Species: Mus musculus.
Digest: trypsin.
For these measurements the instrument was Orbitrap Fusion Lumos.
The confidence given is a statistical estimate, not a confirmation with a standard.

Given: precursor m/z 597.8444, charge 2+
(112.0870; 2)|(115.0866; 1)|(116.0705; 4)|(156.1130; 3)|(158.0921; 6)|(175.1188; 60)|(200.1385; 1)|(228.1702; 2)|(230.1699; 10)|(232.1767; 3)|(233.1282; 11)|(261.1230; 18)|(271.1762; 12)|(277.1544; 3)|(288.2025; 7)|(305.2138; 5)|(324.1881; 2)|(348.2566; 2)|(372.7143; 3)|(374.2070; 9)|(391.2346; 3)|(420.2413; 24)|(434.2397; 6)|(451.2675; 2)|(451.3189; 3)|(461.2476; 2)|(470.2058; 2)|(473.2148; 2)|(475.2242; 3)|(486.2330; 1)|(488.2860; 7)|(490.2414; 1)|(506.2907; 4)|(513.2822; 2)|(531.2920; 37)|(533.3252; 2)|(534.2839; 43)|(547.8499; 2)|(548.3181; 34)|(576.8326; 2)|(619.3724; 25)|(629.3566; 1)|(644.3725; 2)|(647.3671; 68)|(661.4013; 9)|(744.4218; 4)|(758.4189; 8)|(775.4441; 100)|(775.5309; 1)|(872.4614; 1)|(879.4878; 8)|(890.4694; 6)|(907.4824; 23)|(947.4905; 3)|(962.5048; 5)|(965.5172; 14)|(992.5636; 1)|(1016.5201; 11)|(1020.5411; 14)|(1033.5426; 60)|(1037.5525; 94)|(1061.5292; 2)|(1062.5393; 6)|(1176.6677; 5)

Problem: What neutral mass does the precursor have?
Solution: Using (m/z − 1.00728) × 2, the mass is 1193.674 Da.

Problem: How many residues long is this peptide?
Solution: 7 amino acid residues.

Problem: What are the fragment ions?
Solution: [(175.1188, "y1 +R"), (288.2025, "y2 +L"), (451.2675, "y3 +Y"), (548.3181, "y4 +P"), (661.4013, "y5 +I"), (775.4441, "y6 +N"), (420.2413, "b1 +(+304.21)-D"), (534.2839, "b2 +N"), (647.3671, "b3 +I"), (744.4218, "b4 +P"), (907.4824, "b5 +Y"), (158.0921, "y1-17"), (271.1762, "y2-17"), (434.2397, "y3-17"), (531.2920, "y4-17"), (644.3725, "y5-17"), (758.4189, "y6-17"), (629.3566, "b3-18"), (506.2907, "a2"), (619.3724, "a3"), (879.4878, "a5"), (233.1282, "int PY-28"), (261.1230, "int PY"), (277.1544, "int YL"), (374.2070, "int IPY"), (112.0870, "immonium R-17"), (305.2138, "whole tag")]

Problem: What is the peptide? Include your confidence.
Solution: (+304.21)-DNIPYLR (prob. 99%)

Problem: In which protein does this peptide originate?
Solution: Low-density lipoprotein receptor-related protein 2 (Lrp2, A2ARV4), residues 2000 to 2006.

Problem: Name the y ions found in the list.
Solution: y1, y2, y3, y4, y5 and y6.

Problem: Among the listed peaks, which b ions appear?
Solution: b1, b2, b3, b4 and b5.

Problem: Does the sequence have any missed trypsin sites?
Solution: None were missed.